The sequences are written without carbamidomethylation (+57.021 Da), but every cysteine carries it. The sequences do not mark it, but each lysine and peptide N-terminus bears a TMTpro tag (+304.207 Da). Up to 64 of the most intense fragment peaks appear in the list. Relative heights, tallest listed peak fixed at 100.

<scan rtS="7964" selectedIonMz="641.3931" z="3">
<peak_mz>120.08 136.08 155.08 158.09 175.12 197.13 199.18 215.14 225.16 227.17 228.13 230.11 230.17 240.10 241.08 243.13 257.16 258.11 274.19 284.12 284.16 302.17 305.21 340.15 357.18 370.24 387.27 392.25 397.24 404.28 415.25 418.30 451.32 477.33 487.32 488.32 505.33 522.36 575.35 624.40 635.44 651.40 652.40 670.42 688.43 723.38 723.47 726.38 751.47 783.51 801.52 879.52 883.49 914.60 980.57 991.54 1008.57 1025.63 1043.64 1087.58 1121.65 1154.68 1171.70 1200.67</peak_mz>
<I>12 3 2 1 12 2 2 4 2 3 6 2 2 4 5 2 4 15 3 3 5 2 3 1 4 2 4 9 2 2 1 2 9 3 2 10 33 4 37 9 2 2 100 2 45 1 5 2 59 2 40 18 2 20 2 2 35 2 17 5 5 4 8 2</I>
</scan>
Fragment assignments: 175.12 (y1 +R) | 274.19 (y2 +V) | 387.27 (y3 +L) | 488.32 (y4 +T) | 575.35 (y5 +S) | 688.43 (y6 +L) | 801.52 (y7 +L) | 914.60 (y8 +L) | 1043.64 (y9 +E) | 1171.70 (y10 +Q) | 392.25 (b1 +S) | 505.33 (b2 +L) | 652.40 (b3 +F) | 751.47 (b4 +V) | 879.52 (b5 +Q) | 1008.57 (b6 +E) | 1121.65 (b7 +L) | 158.09 (y1-NH3) | 257.16 (y2-NH3) | 370.24 (y3-NH3) | 670.42 (y6-H2O) | 783.51 (y7-H2O) | 1025.63 (y9-H2O) | 1154.68 (y10-NH3) | 487.32 (b2-H2O) | 991.54 (b6-NH3) | 477.33 (a2) | 624.40 (a3) | 723.47 (a4) | 980.57 (a6) | 197.13 (int. TL-H2O) | 199.18 (int. LL-CO) | 215.14 (int. TL) | 227.17 (int. LL) | 228.13 (int. VQ) | 230.11 (int. QE-CO) | 240.10 (int. QE-H2O) | 243.13 (int. EL) | 258.11 (int. QE) | 284.16 (int. LST-H2O) | 302.17 (int. LST) | 357.18 (int. VQE) | 415.25 (int. LLST) | 120.08 (imm(F)) | 305.21 (whole tag)
Candidate: SLFVQELLLSTLVR
Confidence: 99%
PTMs: only the fixed ones | Mass error: +0.1 ppm | Intensity explained: 91% | Bond coverage: 13 of 13 | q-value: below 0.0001 | Protein: E3 ubiquitin-protein ligase KCMF1 (Kcmf1, Q80UY2) | Protein positions: 317-330 | Organism: Mus musculus | Order not fixed by the main ion series: none

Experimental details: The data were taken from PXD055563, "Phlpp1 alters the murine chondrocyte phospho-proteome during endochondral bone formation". Source organism: Mus musculus. Sample details: material: chondrocytes; extract: total protein (unenriched); fraction: 05. Proteolytic enzyme: trypsin. Acquired on Orbitrap Fusion Lumos.